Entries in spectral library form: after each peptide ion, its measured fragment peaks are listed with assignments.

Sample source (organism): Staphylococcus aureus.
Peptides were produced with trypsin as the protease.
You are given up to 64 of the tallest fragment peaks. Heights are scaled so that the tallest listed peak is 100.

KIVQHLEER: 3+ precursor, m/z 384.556
84.0450(5) "immonium E-H2O"
84.0813(100) "immonium K-NH3"
85.0111(2)
85.0652(2)
86.0969(36) "immonium L/I"
92.0168(3)
101.0712(7) "immonium Q"
102.0555(2) "immonium E"
104.0533(9)
110.0716(27) "immonium H"
117.1025(4)
120.0809(7)
129.1024(30)
136.0620(7)
136.0759(9)
147.1129(6)
159.0581(3)
175.1192(11) "y1+"
185.1650(15) "internal-IV-CO"
197.1649(10)
201.1234(6)
207.1130(5)
213.1590(4) "internal-IV"
225.1598(4) "b2-NH3+"
228.1345(6) "internal-VQ"
233.0959(3)
239.9716(13)
249.0982(3)
257.9814(4)
260.1970(3)
261.0904(3)
273.6474(3) "y4++"
281.1798(4)
283.1444(5)
285.1559(3)
295.1767(4) "b5-NH3++"
304.1616(15) "y2+"
324.2279(2) "b3-NH3+"
342.1775(17) "y5++"
361.2432(3)
365.1938(4) "internal-VQH"
378.8812(16) "precursor-NH3+++"
388.6874(2)
397.2019(11) "y6-H2O++"
397.6954(13) "y6-NH3++"
406.2075(5) "y6++"
415.1921(3) "y3-H2O+"
433.2041(20) "y3+"
438.2218(4)
450.2863(2)
452.2850(4) "b4-NH3+"
455.7408(19) "y7++"
458.2958(3)
460.7324(2)
478.2772(2) "internal-IVQH"
508.3114(4)
512.2832(19) "y8++"
546.2885(24) "y4+"
606.3717(3) "b5+"
637.3582(6)
683.3479(23) "y5+"
688.3990(3)
794.3805(6) "y6-NH3+"
811.4046(11) "y6+"
P(correct): 0.99

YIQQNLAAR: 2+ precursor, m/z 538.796
84.0449(10) "immonium Q-NH3"
84.0814(19)
86.0970(41) "immonium L/I"
86.1022(2)
92.0171(3)
101.0713(20) "immonium Q"
129.0665(2)
129.1024(20)
130.0869(2)
136.0758(78) "immonium Y"
143.1179(2)
146.0924(3)
147.1129(4)
149.0453(2)
155.1185(2)
160.0428(3)
167.0562(2)
169.0974(3)
175.1193(13) "y1+"
178.0540(2)
212.0421(2)
212.1031(2)
228.1337(2) "internal-NL"
240.0975(7)
240.1346(2)
242.1502(6) "internal-IQ"
246.1564(12) "y2+"
248.1608(2)
249.1598(100) "a2+"
251.0530(2)
257.1248(3) "internal-QQ"
277.1545(15) "b2+"
294.1816(2)
299.0616(5)
301.0602(8)
317.1929(24) "y3+"
340.1995(2)
354.1404(10)
383.2042(4)
391.7169(33)
400.7220(4) "y7++"
405.2143(5) "b3+"
417.0342(3)
430.2775(8) "y4+"
439.2300(3)
467.2259(3)
527.2925(3) "y5-NH3+"
533.2880(2)
544.3204(24) "y5+"
587.3519(4)
654.3607(2)
655.3570(5) "y6-NH3+"
672.3787(42) "y6+"
683.3434(2)
708.3719(2)
708.8718(2)
743.8962(4)
766.3867(2)
782.4296(4)
783.4118(22) "y7-NH3+"
800.4381(80) "y7+"
913.5192(5) "y8+"
914.5396(2)
917.4730(2)
P(correct): 0.99

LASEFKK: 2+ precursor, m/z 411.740
68.3771(3)
68.3813(3)
70.0660(2)
72.0815(7)
74.0608(4)
84.0451(2) "immonium E-H2O"
84.0815(14) "immonium K-NH3"
86.0971(100) "immonium L/I"
87.0560(2)
88.0400(2)
101.0721(1)
102.0556(2) "immonium E"
119.0495(2)
120.0811(8) "immonium F"
129.0931(1)
129.1026(28) "y1-H2O+"
130.0865(3) "y1-NH3+"
136.0760(38)
147.1128(8) "y1+"
157.1339(31) "a2+"
159.0767(4) "internal-AS"
167.0816(2)
170.0928(2)
175.1189(5)
185.1288(14) "b2+"
187.1439(5)
192.1018(4)
200.1394(4)
207.1130(5)
215.1397(2)
217.0823(3) "internal-SE"
218.0966(2)
228.1350(1)
235.1080(2)
237.1239(3)
249.1606(1)
260.1972(3)
275.2082(4) "y2+"
276.1708(11) "internal-FK"
288.1193(2) "internal-ASE"
319.6793(3) "y5++"
355.1974(5) "y6++"
360.1997(3)
364.1492(2) "internal-SEF"
369.1999(1)
374.2508(2)
402.7336(4) "precursor-H2O++"
419.2211(1)
419.7225(2)
422.2774(7) "y3+"
435.1888(2) "internal-ASEF"
474.2403(2)
475.2380(2)
484.2440(6)
534.2650(2)
534.7672(14)
551.3200(2) "y4+"
577.3196(2)
587.3260(3)
596.3274(2)
608.3371(3)
638.3522(15) "y5+"
691.3718(1) "y6-H2O+"
709.3900(11) "y6+"
P(correct): 0.99

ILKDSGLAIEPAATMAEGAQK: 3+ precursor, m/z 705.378
147.1132(7) "y1+"
157.1331(8) "internal-LA-CO"
169.0970(25) "internal-PA"
173.1284(4)
185.1284(7) "internal-LA"
199.1805(13) "a2+"
203.1213(7)
227.1753(5) "b2+"
240.1340(19) "internal-PAA"
243.1345(5) "internal-IE"
244.1305(4) "internal-KD"
252.1337(6)
258.1449(10) "y2-NH3+"
275.1710(8) "y2+"
323.1712(13)
329.1824(5) "y3-NH3+"
341.1827(8) "internal-PAAT"
350.2234(4)
385.7417(4)
399.7396(8) "b8++"
403.2301(24) "y4+"
434.2032(5)
442.2737(4)
444.2071(8)
452.2123(5)
470.2968(6) "b4+"
501.2672(9)
528.7620(11) "y11-H2O++"
532.2726(19) "y5+"
537.7661(43) "y11++"
554.2940(4)
557.2989(5)
572.3036(25)
584.2755(4)
603.3084(44) "y6+"
614.3527(7) "b6+"
672.3024(5)
685.3880(23)
699.4377(4) "a7+"
727.4323(16) "b7+"
734.3499(33) "y7+"
770.4765(5) "a8+"
780.4593(8) "b8-H2O+"
798.4720(84) "b8+"
800.3553(5)
814.4326(18)
817.3912(4) "y8-H2O+"
835.3973(45) "y8+"
843.4228(4)
883.5635(4) "a9+"
888.4194(5) "y9-H2O+"
906.4337(45) "y9+"
911.5576(26) "b9+"
927.5170(17)
959.4632(4) "y10-H2O+"
977.4726(27) "y10+"
1022.5919(4) "b10-H2O+"
1040.5967(30) "b10+"
1056.5181(10) "y11-H2O+"
1074.5251(100) "y11+"
1167.5770(5)
1179.6107(7)
1185.5614(6) "y12-H2O+"
1203.5648(11) "y12+"
P(correct): 0.99

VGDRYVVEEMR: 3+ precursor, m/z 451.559
98.9844(15)
103.0217(20)
104.0533(11) "immonium M"
110.0713(17)
118.9993(12)
120.0811(37)
129.1022(92) "a2+"
130.0865(19)
131.0816(12)
134.9936(12)
136.0761(43) "immonium Y"
141.1026(16)
143.1180(18)
147.1127(25)
159.1147(10)
169.0972(22)
175.0709(10)
175.1189(65) "y1+"
178.0538(17)
183.1130(17)
201.1235(24)
203.0590(11)
204.1348(13)
207.9922(10)
210.0252(18)
210.9505(32)
222.9910(9)
223.0459(10)
223.1077(9)
229.1184(19)
233.1670(12)
234.0226(11)
239.9638(44)
241.9968(33)
251.1027(10)
286.1395(22)
306.1593(27) "y2+"
322.9161(25)
323.1671(9)
331.6836(42)
395.2115(9) "b7++"
405.0577(26)
435.2003(18) "y3+"
456.2569(10)
467.7615(13)
476.2682(14)
476.7686(29)
541.2780(20) "y8++"
563.2997(9)
564.2448(41) "y4+"
591.2876(11) "b5+"
627.3009(100) "y10++"
662.3597(15) "a6+"
663.3118(23) "y5+"
674.3691(10)
685.3661(14)
690.3578(35) "b6+"
729.4581(9)
743.3762(14)
783.4315(12)
789.4180(10) "b7+"
855.4718(11)
953.5313(12)
1043.0396(10)
P(correct): 0.99